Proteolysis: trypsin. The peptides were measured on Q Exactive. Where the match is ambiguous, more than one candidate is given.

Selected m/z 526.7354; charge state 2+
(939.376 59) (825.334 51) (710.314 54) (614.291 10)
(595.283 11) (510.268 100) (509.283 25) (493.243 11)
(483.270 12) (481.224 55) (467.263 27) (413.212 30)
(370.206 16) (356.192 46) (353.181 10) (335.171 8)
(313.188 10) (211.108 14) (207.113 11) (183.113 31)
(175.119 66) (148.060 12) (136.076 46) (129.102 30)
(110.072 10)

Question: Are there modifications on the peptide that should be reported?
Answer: No, there is none to report.

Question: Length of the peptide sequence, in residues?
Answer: Peptide length = 8 residues.

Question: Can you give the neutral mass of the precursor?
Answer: Computed: 1051.456 Da. Method: (m/z − 1.00728) × 2.

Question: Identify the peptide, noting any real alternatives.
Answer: {"LNDDRQYE": "99%"}

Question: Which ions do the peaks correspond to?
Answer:
ion	m/z
Y immonium	136.076
y1	148.060
b2-NH3	211.108
y4	595.283
b5	614.291
y5	710.314
y6	825.334
y7	939.376